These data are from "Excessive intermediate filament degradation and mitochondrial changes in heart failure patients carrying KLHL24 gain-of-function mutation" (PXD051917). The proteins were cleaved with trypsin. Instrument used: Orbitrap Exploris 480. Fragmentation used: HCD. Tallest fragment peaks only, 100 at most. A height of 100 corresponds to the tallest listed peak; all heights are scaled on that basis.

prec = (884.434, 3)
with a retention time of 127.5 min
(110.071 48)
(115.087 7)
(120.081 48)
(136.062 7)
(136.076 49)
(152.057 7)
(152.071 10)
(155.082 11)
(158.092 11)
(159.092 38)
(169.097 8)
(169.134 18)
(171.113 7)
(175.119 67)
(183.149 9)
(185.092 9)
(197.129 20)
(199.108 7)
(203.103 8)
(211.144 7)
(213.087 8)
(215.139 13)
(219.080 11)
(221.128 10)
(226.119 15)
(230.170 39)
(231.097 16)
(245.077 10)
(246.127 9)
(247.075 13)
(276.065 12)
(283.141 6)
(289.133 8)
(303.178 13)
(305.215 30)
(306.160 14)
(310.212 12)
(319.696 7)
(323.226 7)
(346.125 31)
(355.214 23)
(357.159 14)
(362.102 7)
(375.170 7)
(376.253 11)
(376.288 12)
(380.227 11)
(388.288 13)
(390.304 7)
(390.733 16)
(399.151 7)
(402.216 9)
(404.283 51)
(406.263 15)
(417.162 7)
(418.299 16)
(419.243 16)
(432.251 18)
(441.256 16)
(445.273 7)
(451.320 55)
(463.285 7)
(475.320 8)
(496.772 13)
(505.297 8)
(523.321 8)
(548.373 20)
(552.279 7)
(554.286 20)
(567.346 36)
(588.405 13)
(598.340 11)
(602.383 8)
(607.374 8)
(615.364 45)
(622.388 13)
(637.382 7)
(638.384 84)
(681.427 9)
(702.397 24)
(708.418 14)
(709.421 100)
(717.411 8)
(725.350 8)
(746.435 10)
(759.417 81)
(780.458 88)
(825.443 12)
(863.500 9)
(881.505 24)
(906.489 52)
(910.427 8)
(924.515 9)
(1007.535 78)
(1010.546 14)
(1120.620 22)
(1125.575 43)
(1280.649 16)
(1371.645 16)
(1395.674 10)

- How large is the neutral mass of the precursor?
  That works out to 2650.280 Da: (m/z − 1.00728) × 3.

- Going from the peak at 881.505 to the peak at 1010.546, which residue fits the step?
  It works out to 129.041, which fits glutamate (E) (residue mass 129.043).

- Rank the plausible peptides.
  [TMTpro]-VYAAATEDMDC[Carbamidomethyl]LTFGSPVLMR, confident

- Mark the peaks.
  b4 709.421; b5 780.458; b3 638.384; y7 759.417; y9 1007.535; y1 175.119; y8 906.489; b1 404.283; imm. Y 136.076; imm. F 120.081; y5 615.364; b8 1125.575; b2 567.346; int(TED) 346.125; whole tag 305.215; y6 702.397; b6 881.505; y10 1120.620; int(PV) 197.129; int(PV-CO) 169.134; y3 419.243; y11 1280.649; b10 1371.645; int(TE) 231.097; int(PVLM) 441.256; int(C[Carbamidomethyl]LT-H2O) 357.159; b7 1010.546; y2 306.160; int(LT) 215.139; int(DM) 247.075; int(PVL) 310.212; a1 376.288; int(DC[Carbamidomethyl]) 276.065; int(DM-CO) 219.080; y1-NH3 158.092; y5-NH3 598.340; int(ED) 245.077; y12 1395.674; b6-H2O 863.500; int(SP) 185.092; y3-NH3 402.216; a4 681.427; y2-NH3 289.133; int(TE-H2O) 213.087; int(TE-CO) 203.103; int(DMD) 362.102; int(ATED) 417.162; int(C[Carbamidomethyl]LT) 375.170

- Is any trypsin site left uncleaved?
  None.

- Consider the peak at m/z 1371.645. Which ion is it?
  m/z 1371.645 is labelled b10, which refers to the first 10 residues (VYAAATEDMD), charge 1+.

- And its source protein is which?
  Flap endonuclease 1 (FEN1, P39748), residues 172 to 192.